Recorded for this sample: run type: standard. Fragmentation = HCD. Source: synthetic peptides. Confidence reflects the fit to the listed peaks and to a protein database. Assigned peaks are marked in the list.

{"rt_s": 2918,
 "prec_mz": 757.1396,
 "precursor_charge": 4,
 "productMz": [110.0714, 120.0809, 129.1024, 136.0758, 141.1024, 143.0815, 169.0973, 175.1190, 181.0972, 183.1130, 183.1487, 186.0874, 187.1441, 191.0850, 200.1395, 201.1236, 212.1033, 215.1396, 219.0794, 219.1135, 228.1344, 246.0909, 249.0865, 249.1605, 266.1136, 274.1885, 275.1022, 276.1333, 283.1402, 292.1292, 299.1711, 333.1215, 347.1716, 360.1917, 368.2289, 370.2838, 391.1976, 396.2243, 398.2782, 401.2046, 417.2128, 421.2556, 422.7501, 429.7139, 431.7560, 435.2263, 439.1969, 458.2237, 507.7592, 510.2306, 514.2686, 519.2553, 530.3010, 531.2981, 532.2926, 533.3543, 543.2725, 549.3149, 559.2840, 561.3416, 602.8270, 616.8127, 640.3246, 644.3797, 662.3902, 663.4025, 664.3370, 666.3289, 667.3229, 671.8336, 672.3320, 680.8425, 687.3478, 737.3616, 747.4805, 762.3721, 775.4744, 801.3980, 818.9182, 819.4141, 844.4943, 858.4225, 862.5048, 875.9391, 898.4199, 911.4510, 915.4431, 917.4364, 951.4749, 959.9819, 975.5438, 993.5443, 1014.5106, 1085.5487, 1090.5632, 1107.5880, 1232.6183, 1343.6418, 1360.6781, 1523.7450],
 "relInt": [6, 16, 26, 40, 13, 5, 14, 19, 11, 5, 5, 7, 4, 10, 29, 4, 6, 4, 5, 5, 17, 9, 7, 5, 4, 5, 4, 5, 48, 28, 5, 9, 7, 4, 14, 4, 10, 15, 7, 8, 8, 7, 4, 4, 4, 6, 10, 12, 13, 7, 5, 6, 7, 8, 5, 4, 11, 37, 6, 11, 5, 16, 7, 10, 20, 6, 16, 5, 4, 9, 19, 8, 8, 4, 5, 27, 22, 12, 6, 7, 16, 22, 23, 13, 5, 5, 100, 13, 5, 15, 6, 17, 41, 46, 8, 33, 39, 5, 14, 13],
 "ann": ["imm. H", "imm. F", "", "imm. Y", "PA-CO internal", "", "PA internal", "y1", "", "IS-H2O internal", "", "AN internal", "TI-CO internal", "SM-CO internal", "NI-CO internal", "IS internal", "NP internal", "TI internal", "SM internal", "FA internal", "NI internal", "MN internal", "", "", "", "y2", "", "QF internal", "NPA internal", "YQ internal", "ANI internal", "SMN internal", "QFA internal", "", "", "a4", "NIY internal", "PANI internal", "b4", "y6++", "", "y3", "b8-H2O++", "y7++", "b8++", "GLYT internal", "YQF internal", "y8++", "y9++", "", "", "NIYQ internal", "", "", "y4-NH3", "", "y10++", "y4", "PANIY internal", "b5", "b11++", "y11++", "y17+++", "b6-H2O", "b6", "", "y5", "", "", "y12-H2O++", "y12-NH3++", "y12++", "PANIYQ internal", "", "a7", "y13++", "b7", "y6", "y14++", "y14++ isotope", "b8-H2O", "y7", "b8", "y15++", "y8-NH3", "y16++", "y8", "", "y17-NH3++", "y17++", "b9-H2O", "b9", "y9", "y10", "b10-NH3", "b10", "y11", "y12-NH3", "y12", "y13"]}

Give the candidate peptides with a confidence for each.
KVGLYTISMNPANIYQFAVGGHDQFVR (99%)

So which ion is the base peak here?
At m/z 915.4431: y8, corresponding to the last 8 residues (GGHDQFVR), charge 1+.

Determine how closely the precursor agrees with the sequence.
The m/z should be 757.1393 in theory, so the error is +0.4 ppm.